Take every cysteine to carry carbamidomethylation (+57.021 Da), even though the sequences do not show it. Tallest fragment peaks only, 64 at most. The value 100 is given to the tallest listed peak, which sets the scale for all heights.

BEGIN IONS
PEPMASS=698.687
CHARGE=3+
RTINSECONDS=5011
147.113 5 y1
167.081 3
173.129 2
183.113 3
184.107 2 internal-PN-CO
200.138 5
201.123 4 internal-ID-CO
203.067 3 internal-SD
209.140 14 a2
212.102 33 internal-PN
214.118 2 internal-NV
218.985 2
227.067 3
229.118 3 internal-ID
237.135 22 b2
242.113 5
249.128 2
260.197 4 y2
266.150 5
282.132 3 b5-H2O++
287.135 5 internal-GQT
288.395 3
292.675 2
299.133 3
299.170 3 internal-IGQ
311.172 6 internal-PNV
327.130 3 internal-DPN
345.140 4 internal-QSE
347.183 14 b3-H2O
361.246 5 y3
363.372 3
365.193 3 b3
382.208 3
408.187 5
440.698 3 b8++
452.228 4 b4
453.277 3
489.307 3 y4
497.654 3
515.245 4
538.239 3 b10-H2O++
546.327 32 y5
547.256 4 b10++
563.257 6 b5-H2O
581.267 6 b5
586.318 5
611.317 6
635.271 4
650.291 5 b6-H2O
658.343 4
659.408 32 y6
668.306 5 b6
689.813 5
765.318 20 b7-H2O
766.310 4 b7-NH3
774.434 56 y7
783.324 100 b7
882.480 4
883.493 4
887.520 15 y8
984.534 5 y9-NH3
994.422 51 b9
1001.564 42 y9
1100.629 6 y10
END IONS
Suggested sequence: HVQSESDPNVNIDIGQTIK, 99%
Share of listed intensity explained: 85% | Bond coverage: 17 of 18 | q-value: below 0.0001 | Organism: Bdellovibrio bacteriovorus | Neutral mass: 2093.039 Da

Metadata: Sample conditions: organism: Bdellovibrio bacteriovorus; material: cells; extract: whole cell extract; method: Q Exactive, HCD, 120 min gradient. Proteolysis was carried out with trypsin. Fragmentation | HCD.